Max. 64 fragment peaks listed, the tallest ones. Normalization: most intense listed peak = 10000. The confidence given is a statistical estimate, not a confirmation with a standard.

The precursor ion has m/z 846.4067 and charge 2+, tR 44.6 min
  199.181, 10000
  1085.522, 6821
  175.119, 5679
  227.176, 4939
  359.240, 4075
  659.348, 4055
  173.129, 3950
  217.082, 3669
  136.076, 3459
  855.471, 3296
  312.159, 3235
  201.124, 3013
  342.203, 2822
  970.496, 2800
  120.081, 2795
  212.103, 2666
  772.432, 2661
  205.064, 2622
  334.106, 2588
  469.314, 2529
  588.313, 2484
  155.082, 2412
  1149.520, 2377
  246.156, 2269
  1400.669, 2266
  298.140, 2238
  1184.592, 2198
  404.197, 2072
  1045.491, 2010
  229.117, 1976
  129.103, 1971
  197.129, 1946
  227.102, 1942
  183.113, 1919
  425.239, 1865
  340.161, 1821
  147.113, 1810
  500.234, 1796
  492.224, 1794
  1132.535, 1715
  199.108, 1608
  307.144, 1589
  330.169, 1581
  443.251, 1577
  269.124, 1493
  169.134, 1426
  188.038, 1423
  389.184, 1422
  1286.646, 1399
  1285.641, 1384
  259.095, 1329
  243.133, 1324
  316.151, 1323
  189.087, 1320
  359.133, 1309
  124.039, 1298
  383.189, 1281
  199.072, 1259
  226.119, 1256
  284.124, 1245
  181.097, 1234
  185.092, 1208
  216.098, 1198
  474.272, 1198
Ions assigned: {"y1": 147.11, "y2": 307.14, "y4": 492.22, "y9": 1045.49, "y10": 1132.54, "b2": 205.06, "b3": 334.11, "y1-H2O": 129.10}
Possible peptides:
1. GM[Oxidation]ELLSPEDLVNAC[Carbamidomethyl]K 90%
Mods: oxidation on M2 and carbamidomethylation on C14 | Formula: C70H118N18O26S2 | Theoretical neutral mass: 1690.7906 Da | Mass error: +4.9 ppm | Matched intensity: 11% | Bond coverage: 7 of 14 | Taxon: Felis catus | Measured neutral mass: 1690.799 Da | Stretches of unproven order: G1-M2, P7-V11, N12-A13
Likely co-fragmented peptide: LLDTVDDM[Oxidation]LANDIAR/2 at m/z 845.91, with y1 175.12, b2 227.18, y2 246.16, b3 342.20, y3 359.24, b4 443.25, y5 588.31, y6 659.35, y7 772.43, y10 1149.52

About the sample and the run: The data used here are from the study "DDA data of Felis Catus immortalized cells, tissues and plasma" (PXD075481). Species: Felis catus. The digestion used trypsin. Peptides were fragmented with HCD and the spectra were recorded on Q Exactive HF.